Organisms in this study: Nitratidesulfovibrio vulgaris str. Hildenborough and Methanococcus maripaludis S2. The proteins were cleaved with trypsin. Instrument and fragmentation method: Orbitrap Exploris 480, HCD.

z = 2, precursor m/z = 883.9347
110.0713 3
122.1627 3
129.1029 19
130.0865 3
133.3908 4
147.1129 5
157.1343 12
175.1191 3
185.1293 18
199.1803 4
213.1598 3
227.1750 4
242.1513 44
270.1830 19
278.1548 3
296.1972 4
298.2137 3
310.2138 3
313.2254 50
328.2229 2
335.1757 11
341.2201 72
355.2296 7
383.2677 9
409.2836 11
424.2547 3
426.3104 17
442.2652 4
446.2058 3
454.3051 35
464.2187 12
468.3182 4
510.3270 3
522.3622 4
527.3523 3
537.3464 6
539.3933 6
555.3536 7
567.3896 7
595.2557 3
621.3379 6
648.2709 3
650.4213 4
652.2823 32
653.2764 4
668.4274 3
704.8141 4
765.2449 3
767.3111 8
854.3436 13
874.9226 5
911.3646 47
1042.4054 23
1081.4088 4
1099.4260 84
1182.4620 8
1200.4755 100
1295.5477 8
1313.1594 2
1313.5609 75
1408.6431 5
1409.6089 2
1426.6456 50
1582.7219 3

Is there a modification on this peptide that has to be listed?
None.

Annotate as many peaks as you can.
147.1129 is y1 +K, 278.1548 is y2 +M, 335.1757 is y3 +G, 464.2187 is y4 +E, 595.2557 is y5 +M, 652.2823 is y6 +G, 767.3111 is y7 +D, 854.3436 is y8 +S, 911.3646 is y9 +G, 1042.4054 is y10 +M, 1099.4260 is y11 +G, 1200.4755 is y12 +T, 1313.5609 is y13 +L, 1426.6456 is y14 +I, 1582.7219 is y16 +GV, 185.1293 is b2 +AL, 242.1513 is b3 +G, 341.2201 is b4 +V, 454.3051 is b5 +I, 567.3896 is b6 +L, 129.1029 is y1-H2O, 130.0865 is y1-NH3, 446.2058 is y4-H2O, 1081.4088 is y11-H2O, 1182.4620 is y12-H2O, 1295.5477 is y13-H2O, 1408.6431 is y14-H2O, 1409.6089 is y14-NH3, 704.8141 is y14-H2O 2+, 650.4213 is b7-H2O, 157.1343 is a2, 313.2254 is a4, 426.3104 is a5, 539.3933 is a6, 874.9226 is parent-H2O 2+, 199.1803 is int(IL-CO), 213.1598 is int(VI), 227.1750 is int(IL), 270.1830 is int(LGV), 310.2138 is int(ILT-H2O), 328.2229 is int(ILT), 383.2677 is int(LGVI)

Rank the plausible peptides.
ALGVILTGMGSDGMEGMK
Match confidence: high